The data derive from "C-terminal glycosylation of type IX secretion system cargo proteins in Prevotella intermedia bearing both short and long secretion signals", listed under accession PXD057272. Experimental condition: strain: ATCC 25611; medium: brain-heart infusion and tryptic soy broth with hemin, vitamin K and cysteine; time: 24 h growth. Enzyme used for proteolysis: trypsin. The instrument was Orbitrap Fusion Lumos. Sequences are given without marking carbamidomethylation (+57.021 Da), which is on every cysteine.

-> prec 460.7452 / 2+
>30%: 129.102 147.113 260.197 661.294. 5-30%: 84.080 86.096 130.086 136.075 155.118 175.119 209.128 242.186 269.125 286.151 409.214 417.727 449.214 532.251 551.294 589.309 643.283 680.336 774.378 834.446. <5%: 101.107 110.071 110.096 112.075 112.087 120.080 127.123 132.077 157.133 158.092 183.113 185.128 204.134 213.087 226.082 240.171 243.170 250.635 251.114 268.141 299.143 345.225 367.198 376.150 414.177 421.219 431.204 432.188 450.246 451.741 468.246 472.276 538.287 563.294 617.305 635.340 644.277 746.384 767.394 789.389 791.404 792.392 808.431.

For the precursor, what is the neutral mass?
By the relation M = (m/z − 1.00728) × 2, M is 919.476 Da.

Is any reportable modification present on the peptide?
No reportable modification.

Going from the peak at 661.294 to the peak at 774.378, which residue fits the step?
Spacing 113.084 -> leucine or isoleucine (L/I), residue mass 113.084.

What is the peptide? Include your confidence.
ERYPDLK
Assignment confidence: 98%
Also possible: none

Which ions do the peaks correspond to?
661.294 is b5; 260.197 is y2; 147.113 is y1; 129.102 is y1-H2O; 130.086 is y1-NH3; 86.096 is immonium L/I; 84.080 is immonium K-NH3; 269.125 is b2-NH3; 286.151 is b2; 774.378 is b6; 643.283 is b5-H2O; 532.251 is RYPD internal; 242.186 is y2-H2O; 449.214 is b3; 136.075 is immonium Y; 451.741 is precursor-H2O²⁺; 213.087 is PD internal; 431.204 is b3-H2O; 376.150 is YPD internal; 101.107 is immonium K; 472.276 is y4; 432.188 is b3-NH3; 746.384 is a6; 243.170 is y2-NH3; 421.219 is a3; 635.340 is y5; 268.141 is b2-H2O; 112.087 is immonium R-NH3

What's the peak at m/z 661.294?
Peak at m/z 661.294, assigned b5: the first 5 residues (ERYPD), charge 1+.

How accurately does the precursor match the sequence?
The m/z calculates to 460.7454, so the error is -0.5 ppm.